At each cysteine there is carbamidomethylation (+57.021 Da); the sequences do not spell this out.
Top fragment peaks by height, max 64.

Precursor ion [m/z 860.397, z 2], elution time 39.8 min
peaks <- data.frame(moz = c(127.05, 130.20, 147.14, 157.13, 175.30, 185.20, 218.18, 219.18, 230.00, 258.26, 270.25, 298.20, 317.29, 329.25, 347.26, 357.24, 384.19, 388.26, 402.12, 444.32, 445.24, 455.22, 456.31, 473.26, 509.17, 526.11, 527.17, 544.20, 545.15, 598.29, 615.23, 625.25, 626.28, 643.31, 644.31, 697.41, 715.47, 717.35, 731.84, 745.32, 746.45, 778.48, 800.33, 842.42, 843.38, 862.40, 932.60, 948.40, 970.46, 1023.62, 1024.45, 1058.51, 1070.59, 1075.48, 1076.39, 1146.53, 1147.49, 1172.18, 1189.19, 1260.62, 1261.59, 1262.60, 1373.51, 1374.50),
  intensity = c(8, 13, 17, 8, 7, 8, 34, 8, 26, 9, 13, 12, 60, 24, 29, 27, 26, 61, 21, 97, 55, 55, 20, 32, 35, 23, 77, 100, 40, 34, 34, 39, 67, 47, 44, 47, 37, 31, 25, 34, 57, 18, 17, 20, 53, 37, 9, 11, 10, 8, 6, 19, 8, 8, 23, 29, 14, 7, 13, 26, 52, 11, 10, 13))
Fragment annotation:
mz,ion
147.14,y1 +K
218.18,y2 +A
444.32,y4 +PE
717.35,y7 +SSV
1075.48,y10 +QDD
1146.53,y11 +A
1260.62,y12 +N
130.20,y1-NH3
1058.51,y10-NH3
329.25,b3-H2O or y3-H2O
347.26,y3 or b3
1373.51,b13 or y13
1147.49,y11 isotope
Best hit: MSQLNAQDDSSVPEAK
Estimated probability: 90%
Modifications: none
Elemental formula: C69H114N20O29S
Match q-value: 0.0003
Protein's organism: Danio rerio
Observed mass: 1718.779 Da
Order not shown by the fragments: M1-L4, Q7-D9, S10-V12, P13-E14

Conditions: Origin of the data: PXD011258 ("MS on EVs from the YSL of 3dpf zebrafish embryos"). Material from Danio rerio was analysed. Proteolytic enzyme: trypsin. Instrument: LTQ Orbitrap, HCD. Fragment masses are of low resolution, good to about 0.5 m/z.